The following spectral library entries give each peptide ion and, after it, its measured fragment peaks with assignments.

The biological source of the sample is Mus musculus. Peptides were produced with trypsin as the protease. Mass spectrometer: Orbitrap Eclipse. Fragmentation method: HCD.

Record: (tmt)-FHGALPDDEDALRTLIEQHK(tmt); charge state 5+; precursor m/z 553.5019
110.0713 33 imm H
181.5753 9
185.0918 9 int(PD-28)
213.0868 9 int(PD)
221.1030 4
230.1699 40 tag ion
243.6547 51
248.1805 6
249.0979 3
257.1707 18 y2^2+
257.6522 71 b2^2+
272.1655 17
286.1629 100 b3^2+
307.6840 21
312.1948 8
312.6867 9 y3-17^2+
321.6815 38 b4^2+
328.1138 11 int(PDD)
349.2435 8 a1
364.2264 3
376.2755 54 y1
376.7161 3 y4-18^2+
377.2384 26 b1
378.2232 3 b5^2+
457.1563 4 int(PDDE)
486.3022 5 a2
498.2248 3
507.2301 5
513.3343 30 y2
514.2970 11 b2
549.7744 5
571.3185 27 b3
572.1832 4 int(PDDED)
614.3608 15 a4
624.3664 7 y3-17
638.0035 3 y14^3+
641.3918 5 y3
642.3554 42 b4
670.3536 6 y15^3+
670.6886 10 y15^3+ M+1
719.4401 9 y10^2+
727.4448 6 a5
752.4244 3 y4-18
755.4394 10 b5
770.4348 7 y4
776.9537 5 y11^2+
797.4878 3
832.9661 3 y12-17^2+
841.4735 6 y12^2+
883.5196 3 y5
898.9877 7 y13^2+
899.4894 10 y13^2+ M+1
947.9896 4 y14-17^2+
956.5009 13 y14^2+
957.0023 17 y14^2+ M+1
1005.5284 5
1013.4532 3
1029.4828 3
1098.5416 3
1126.5361 5
1239.6208 3
1271.6093 4
1368.6619 7
1497.7209 3
Confidence: 99%

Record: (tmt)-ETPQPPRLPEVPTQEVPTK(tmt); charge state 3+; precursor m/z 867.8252
110.0713 17
120.0807 4
171.1126 7
173.1494 7
175.1188 5
176.1594 6
181.0969 4
181.5731 8
186.1527 8
188.1594 9
197.1283 4
199.1075 8
212.1391 4
226.1184 6
227.1024 10
230.1133 5
230.1700 100 tag ion
237.1344 4
248.1805 21
258.1082 6
273.2122 6
306.1922 6
309.1556 5 int(TPQ-18)
309.1918 6
326.1710 5 int(PEV)
327.1660 7 int(TPQ)
331.2177 21 a1
334.1871 16
351.2139 4 int(PPR)
359.2126 33 b1
361.2134 4
376.2755 36 y1
393.2124 4
416.2336 5
419.2766 6
426.1868 7
432.2652 11 a2
447.2712 8
456.2086 11 int(PTQE)
460.2601 23 b2
477.3230 11 y2
487.3075 6
497.2238 6
513.3226 4
518.2928 4 b7^2+
574.3414 5
574.3756 62 y3
584.3600 12
648.3591 5
657.3761 13 a4
673.3666 5
673.4441 9 y4
673.8851 5
674.3839 5
685.3712 29 b4
687.8823 9 b10^2+
772.4344 4
965.5187 4
973.6066 4
1018.5512 4 b7-17
1374.7537 6 b10
1375.7563 6 b10 M+1
1442.7786 4
1902.0259 4
Confidence: 99%

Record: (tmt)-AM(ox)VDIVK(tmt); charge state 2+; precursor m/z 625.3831
110.0714 8
120.0808 2
136.0757 7
173.1495 5
175.1189 4
175.1562 2
176.1595 4
181.5733 5
186.1529 4
188.1595 6
230.1701 75 tag ion
247.1968 2
248.1807 6
260.2047 2
273.2124 19 a1
274.2199 3
288.2358 2
291.2229 2
298.1399 3
301.2073 19 b1
301.2436 4
317.2025 4
331.2179 3
356.2496 3
358.2289 2
360.2568 4
376.2758 36 y1
384.2446 10 b2-64
429.3023 26
430.2860 3
448.2429 3 b2
455.3181 3
475.3441 15 y2
483.3130 5 b3-64
530.3532 2
543.3705 6
544.3292 3
545.3134 3
572.3606 6
588.4281 24 y3
590.4076 2
593.3839 100 precursor-64^2+
598.3397 41 b4-64
614.4077 3
617.8715 6
660.3406 3
662.3377 7 b4
683.4291 3
703.4550 11 y4
705.4342 2
711.4238 15 b5-64
775.4222 2 b5
802.5225 7 y5
810.4923 9 b6-64
828.5021 3
885.5599 9 y6-64
956.5979 7
1010.6110 2
1027.6337 12
1028.6333 20
1030.6438 13
1031.6412 14
1092.6188 3
1095.6218 2
Confidence: 99%

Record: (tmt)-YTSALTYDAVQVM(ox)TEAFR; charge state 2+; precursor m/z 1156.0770
110.0713 5
120.0808 8 imm F
136.0757 9 imm Y
158.0924 7 y1-17
173.1495 4
175.1189 25 y1
181.5751 8
186.1528 7
188.1595 9
190.0973 4
228.1342 7 int(VQ)
230.1701 100 tag ion
279.0976 5 int(YD)
299.1714 6 int(AVQ)
305.1608 12 y2-17
322.1875 5 y2
350.1347 5 int(YDA)
365.2388 26 a1
376.1980 5 y3-17
376.2759 6
380.1454 10 int(TYD)
393.2330 30 b1
433.7445 5
447.2349 6
450.2548 5
451.1824 5 int(TYDA)
466.2864 10 a2
494.2813 23 b2
522.2670 23 y4
537.2873 4
548.2828 4
553.3186 10 a3
563.3031 8 b3-18
577.2715 4
581.3135 36 b3
606.2886 4 y5-17
623.3151 9 y5
624.3558 15 a4
631.2836 9
634.3400 8 b4-18
652.3508 44 b4
706.3521 7 y6-64
737.4398 8 a5
765.4347 36 b5
805.4206 4 y7-64
822.4557 5
838.4871 4 a6
848.4717 9 b6-18
866.4820 20 b6
933.4790 6 y8-64
1032.5475 4 y9-64
1103.5844 45 y10-64
1124.0779 7 precursor-64^2+
1144.5723 33 b8
1215.6090 20 b9
1218.6119 8 y11-64
1314.6771 9 b10
1381.6750 8 y12-64
1442.7371 4 b11
1482.7216 13 y13-64
1595.8055 5 y14-64
1666.8427 4 y15-64
1753.8727 5 y16-64
1854.9203 5 y17-64
Confidence: 99%

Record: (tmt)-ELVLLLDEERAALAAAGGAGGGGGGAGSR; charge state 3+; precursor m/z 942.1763
110.0712 14
115.0865 6
120.0807 19
136.0756 18
158.0924 5 y1-17
173.1493 6
175.1188 21 y1
176.1595 4
181.5722 41
181.5790 9
186.1527 5
188.1594 7
201.1233 4
230.1700 100 tag ion
248.1806 16
269.1245 5
315.2591 7
331.2180 15 a1
342.2015 4 int(LLD)
343.2542 12
350.1346 4
359.2127 28 b1
376.2757 38
433.2971 4
442.3228 8
444.3017 10 a2
472.2968 27 b2
489.3602 12
543.3696 6 a3
571.3656 30 b3
659.4654 6
684.4500 21 b4
732.3383 6 y10
771.9009 5
797.5335 15 b5
835.9200 8 y21^2+
836.4205 10 y21^2+ M+1
884.0156 6
900.4412 13 y22^2+
900.9430 16 y22^2+ M+1
905.4587 5
910.6182 7 b6
914.4764 5
917.4189 11 y13
925.4913 5
988.4560 10 y14
1014.9930 4
1025.6442 10 b7
1059.4928 12 y15
1071.5416 5
1128.0824 12
1130.5304 13 y16
1155.6910 4
1177.1136 5 y27^2+
1177.6188 8 y27^2+ M+1
1234.1583 12
1243.6136 6 y17
1244.6198 6 y17 M+1
1298.6783 4
1314.6500 8 y18
1334.1971 11
1385.6888 5 y19
1386.6897 8 y19 M+1
1498.6979 5
Confidence: 99%

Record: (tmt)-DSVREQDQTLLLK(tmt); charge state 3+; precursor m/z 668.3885
110.0713 19
173.1494 7
175.1187 8
181.5770 10
186.1527 7
188.1594 9
218.1496 6
219.1467 7
221.1597 8
222.1568 7
230.1699 100 tag ion
244.0926 7 int(QD)
247.1965 14
248.1805 19
273.2122 11
275.1913 6
344.2025 6 b4^2+
345.1967 22 b1
358.2285 19
376.2754 74 y1
394.7264 6
432.2287 20 b2
441.2654 15
458.7555 8
472.7531 7 b6^2+
489.3592 51 y2
494.2741 20
503.3023 9 a3
505.2636 16
530.2665 63 b7^2+
531.2969 23 b3
576.3338 14
594.2955 14 b8^2+
602.4432 37 y3
622.8071 10
630.8220 23
635.8145 10 b9-18^2+
640.3316 7
644.8195 24 b9^2+
645.3763 7
670.3711 27 b4-17
687.3637 17
692.3571 6 b10-18^2+
701.3615 23 b10^2+
715.3360 11
715.5267 16 y4
757.9039 11 b11^2+
799.4132 16 b5-17
816.5743 10 y5
829.9833 10 y12^2+
902.3985 9
905.4080 6
923.0148 7
923.5156 16
927.4716 8 b6-17
927.6071 6 y6-17
944.6327 13 y6
1042.4984 14 b7-17
1059.5245 20 b7
1260.6334 6
1373.7172 11 a10
1401.7118 7 b10
1486.8033 8
1688.8938 6
Confidence: 99%